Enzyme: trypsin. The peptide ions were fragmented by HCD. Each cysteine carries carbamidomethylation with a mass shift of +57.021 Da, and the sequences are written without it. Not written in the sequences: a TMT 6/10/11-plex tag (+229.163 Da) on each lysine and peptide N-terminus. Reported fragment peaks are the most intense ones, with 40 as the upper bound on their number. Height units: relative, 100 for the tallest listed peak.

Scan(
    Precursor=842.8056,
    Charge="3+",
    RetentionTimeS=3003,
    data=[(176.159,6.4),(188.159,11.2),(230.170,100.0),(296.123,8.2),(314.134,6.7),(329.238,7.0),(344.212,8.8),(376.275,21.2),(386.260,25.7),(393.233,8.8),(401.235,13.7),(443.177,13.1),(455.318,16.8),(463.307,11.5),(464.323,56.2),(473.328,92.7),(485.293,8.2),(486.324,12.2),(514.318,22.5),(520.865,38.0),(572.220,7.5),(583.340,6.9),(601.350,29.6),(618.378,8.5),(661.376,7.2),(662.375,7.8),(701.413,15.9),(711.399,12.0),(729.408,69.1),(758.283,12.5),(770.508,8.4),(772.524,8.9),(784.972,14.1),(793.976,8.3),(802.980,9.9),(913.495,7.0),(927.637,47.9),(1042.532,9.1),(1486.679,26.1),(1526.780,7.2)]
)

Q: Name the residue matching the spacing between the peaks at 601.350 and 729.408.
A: Difference 128.058, in line with glutamine (Q) (residue mass 128.059).

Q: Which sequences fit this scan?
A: NGLSQPSEEEADIPKPK, very strong

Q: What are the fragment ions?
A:
376.275,y1+
473.328,y2+
927.637,y4+
464.323,y4++
520.865,y5++
344.212,b1+
401.235,b2+
514.318,b3+
601.350,b4+
729.408,b5+
913.495,b7+
1042.532,b8+
1486.679,b12+
455.318,y2-H2O+
583.340,b4-H2O+
711.399,b5-H2O+
486.324,a3+
701.413,a5+
296.123,int PSE-H2O
314.134,int PSE
443.177,int PSEE
572.220,int PSEEE
230.170,cleaved tag

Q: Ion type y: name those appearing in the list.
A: y1, y2, y4 and y5.